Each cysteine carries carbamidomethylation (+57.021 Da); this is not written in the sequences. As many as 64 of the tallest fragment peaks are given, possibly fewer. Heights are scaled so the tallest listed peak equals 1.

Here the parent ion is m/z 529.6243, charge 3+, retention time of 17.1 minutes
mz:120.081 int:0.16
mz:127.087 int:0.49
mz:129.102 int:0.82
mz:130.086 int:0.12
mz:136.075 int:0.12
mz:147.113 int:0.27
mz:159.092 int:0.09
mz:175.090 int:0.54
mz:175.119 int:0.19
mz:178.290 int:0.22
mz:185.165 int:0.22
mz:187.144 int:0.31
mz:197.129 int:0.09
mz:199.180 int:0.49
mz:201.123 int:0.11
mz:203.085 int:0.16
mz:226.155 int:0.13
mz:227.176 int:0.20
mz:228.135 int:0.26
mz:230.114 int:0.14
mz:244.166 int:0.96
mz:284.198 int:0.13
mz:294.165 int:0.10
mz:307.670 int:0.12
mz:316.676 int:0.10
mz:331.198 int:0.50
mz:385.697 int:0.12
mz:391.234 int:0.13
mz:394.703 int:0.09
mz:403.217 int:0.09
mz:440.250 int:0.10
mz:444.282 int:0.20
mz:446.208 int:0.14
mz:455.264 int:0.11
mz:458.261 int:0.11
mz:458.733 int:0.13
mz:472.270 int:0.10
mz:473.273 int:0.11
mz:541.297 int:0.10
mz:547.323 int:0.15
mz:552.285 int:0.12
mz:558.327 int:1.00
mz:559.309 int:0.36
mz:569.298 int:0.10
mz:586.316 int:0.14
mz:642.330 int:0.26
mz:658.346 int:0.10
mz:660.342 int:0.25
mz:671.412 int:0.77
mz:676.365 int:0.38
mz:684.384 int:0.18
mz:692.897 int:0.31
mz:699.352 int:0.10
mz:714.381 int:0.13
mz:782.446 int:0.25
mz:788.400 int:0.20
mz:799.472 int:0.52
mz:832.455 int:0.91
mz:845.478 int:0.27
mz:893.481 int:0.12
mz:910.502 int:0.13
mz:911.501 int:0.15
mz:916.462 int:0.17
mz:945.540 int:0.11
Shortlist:
* AMKDLTQQINLSPK (0.99)
Elemental formula: C68H119N19O22S
Calculated mass: 1585.8498 Da
Mass error: +0.8 ppm
Intensity explained: 58%
Bond coverage: 10 of 13
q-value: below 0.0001
Protein's organism: Mus musculus
Order taken from the database: A1-M2, K3-D4, L5-T6
What each peak is: y1-H2O at 129.102, y1-NH3 at 130.086, y1 at 147.113, a2 at 175.090, int. LS at 201.123, b2 at 203.085, y2-H2O at 226.155, int. IN at 228.135, int. TQ at 230.114, y2 at 244.166, y3 at 331.198, b7-H2O^2 at 385.697, y7-H2O^2 at 391.234, b7^2 at 394.703, y4 at 444.282, b4 at 446.208, y8-H2O^2 at 455.264, int. KDLT at 458.261, b8^2 at 458.733, y5-NH3 at 541.297, y5 at 558.327, b6-H2O at 642.330, b6 at 660.342, y6 at 671.412, y12-NH3^2 at 684.384, y12^2 at 692.897, y7-NH3 at 782.446, b7 at 788.400, y7 at 799.472, y8-NH3 at 910.502, b8 at 916.462

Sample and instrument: Sample organism: Mus musculus. Recorded for this sample: material: chromatoid body from testis; genotype: Smg6 germ-cell conditional knockout (Ngn3-Cre); extract: DDX4 immunoprecipitation (chromatoid body isolation). Enzyme: trypsin. Instrument: LTQ Orbitrap Elite (fragmentation by HCD).